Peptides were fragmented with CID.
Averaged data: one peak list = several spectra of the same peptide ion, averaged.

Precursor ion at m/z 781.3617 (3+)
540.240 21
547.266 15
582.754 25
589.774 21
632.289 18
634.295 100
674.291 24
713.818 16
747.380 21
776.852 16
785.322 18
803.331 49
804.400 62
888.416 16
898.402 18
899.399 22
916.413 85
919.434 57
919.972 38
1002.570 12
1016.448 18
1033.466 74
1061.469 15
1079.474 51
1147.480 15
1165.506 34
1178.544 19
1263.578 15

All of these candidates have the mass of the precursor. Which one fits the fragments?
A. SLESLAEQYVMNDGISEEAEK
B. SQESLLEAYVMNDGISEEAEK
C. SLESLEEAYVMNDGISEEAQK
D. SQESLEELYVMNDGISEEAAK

Select D (SQESLEELYVMNDGISEEAAK). Ion types: b and y; matched: 0 for A, 1 for B, 1 for C and 16 for D.

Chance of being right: 99%
Marked peaks:
547.266	y5
634.295	y6
747.380	y7
804.400	y8
919.434	y9
1033.466	y10
582.754	y11++
1263.578	y12
632.289	y12++
713.818	y13++
899.399	y16++
674.291	b6
803.331	b7
916.413	b8
1079.474	b9
1178.544	b10
1016.448	y10-NH3
1147.480	y11-NH3
785.322	b7-H2O
898.402	b8-H2O
1061.469	b9-H2O
888.416	a8